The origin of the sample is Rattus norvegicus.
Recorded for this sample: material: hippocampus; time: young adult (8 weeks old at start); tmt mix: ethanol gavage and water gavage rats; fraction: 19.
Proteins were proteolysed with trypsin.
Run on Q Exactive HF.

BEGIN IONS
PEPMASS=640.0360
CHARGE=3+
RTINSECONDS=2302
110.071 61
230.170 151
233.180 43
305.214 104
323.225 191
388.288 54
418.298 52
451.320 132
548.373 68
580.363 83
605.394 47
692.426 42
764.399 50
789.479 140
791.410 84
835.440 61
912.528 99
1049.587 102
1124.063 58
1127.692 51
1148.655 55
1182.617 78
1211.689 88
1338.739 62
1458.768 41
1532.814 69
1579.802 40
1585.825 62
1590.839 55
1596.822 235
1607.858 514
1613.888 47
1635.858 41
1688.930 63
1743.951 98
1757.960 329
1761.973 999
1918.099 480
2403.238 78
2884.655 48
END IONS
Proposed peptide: [TMTpro]-LEEDK[TMTpro]DEK[TMTpro] 0.90
PTMs: a TMTpro tag on the N-terminus, a TMTpro tag on K5 and a TMTpro tag on K8
Monoisotopic mass: 1917.0877 Da
Bond coverage: 4 of 7
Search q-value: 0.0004
Protein match: Ankycorbin (Rai14, Q5U312)
Position in protein: 874-881
Neutral mass: 1917.086 Da
Matched peaks: 451.32 (y(1)); 580.36 (y(2)); 1127.69 (y(4)); 418.30 (b(1)); 791.41 (b(4)); 1338.74 (b(6)); 1918.10 (precursor); 305.21 (tag ion)